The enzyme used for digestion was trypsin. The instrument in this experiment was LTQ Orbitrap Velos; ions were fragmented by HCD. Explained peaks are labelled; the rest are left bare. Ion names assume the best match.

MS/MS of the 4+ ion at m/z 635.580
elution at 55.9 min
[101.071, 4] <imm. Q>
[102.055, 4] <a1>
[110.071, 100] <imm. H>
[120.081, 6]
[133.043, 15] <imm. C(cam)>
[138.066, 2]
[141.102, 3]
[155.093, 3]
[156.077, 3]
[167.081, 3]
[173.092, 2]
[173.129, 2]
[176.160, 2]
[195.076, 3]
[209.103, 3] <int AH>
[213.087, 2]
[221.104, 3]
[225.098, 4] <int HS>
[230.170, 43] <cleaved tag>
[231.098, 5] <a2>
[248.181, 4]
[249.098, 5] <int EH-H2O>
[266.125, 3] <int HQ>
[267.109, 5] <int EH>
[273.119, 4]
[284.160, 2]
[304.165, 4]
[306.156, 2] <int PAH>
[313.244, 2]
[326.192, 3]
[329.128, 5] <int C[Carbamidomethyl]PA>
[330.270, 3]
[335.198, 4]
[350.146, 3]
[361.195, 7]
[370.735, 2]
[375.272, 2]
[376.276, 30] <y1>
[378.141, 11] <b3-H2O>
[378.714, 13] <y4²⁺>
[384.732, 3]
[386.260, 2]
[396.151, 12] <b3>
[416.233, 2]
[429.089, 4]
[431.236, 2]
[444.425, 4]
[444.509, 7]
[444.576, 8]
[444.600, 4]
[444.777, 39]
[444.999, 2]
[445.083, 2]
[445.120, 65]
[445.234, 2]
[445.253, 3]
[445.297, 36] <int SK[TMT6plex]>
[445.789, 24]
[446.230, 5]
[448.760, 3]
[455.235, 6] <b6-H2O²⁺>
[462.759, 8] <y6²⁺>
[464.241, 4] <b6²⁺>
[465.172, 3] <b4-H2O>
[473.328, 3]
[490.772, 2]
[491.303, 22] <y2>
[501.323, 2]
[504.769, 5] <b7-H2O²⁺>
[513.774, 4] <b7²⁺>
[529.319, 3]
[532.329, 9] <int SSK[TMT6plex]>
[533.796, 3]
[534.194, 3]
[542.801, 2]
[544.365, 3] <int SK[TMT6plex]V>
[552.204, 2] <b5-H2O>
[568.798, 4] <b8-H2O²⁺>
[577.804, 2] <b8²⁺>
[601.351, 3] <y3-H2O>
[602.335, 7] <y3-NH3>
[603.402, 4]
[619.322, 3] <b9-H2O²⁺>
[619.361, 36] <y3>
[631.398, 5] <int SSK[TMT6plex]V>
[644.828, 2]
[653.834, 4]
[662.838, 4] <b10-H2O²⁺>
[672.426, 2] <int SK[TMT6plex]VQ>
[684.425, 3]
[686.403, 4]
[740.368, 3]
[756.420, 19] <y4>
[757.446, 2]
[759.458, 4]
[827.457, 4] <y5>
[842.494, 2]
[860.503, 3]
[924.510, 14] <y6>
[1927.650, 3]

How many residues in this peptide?
It contains 18 residues.

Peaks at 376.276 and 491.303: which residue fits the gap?
A gap of 115.027 fits aspartate (D), residue mass 115.027.

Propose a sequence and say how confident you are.
EEHSSK[TMT6plex]VQTSLC[Carbamidomethyl]PAHQDK[TMT6plex]
Estimated confidence: 95%
Alternative assignments: none found

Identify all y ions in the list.
y1, y2, y3, y4, y5 and y6.

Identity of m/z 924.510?
m/z 924.510 = y6; the last 6 residues (PAHQDK), charge 1+.